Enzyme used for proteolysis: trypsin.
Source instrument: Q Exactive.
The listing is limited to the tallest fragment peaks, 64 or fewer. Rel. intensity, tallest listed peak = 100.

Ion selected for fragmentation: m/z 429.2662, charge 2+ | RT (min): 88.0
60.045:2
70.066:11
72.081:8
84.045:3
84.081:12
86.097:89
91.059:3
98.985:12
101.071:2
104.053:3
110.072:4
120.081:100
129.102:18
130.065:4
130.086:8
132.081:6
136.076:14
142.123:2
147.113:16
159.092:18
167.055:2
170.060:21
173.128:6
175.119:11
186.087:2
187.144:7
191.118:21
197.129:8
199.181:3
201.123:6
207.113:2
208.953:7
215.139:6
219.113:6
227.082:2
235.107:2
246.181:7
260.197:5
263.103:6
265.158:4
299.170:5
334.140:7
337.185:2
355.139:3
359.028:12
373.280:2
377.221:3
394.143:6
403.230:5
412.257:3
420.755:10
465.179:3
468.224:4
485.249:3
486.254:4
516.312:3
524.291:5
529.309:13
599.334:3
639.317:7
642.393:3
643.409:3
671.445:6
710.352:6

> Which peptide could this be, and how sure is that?
WGQIILK, probability 0.99

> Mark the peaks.
y1+ = 147.11; y2+ = 260.20; y3+ = 373.28; y6+ = 671.45; b4+ = 485.25; y1-H2O+ = 129.10; y1-NH3+ = 130.09; b3-NH3+ = 355.14; b4-NH3+ = 468.22; precursor-NH3++ = 420.76; internal GQI = 299.17; internal GQII = 412.26; imm Q-NH3 = 84.05; imm K-NH3 = 84.08; imm L/I = 86.10; imm Q = 101.07; imm W = 159.09
Likely co-fragmented peptide: FADFMVK/2 at m/z 429.21, with b2+ = 219.11; y2+ = 246.18; b3+ = 334.14; y3+ = 377.22; y4+ = 524.29; y5+ = 639.32; y6+ = 710.35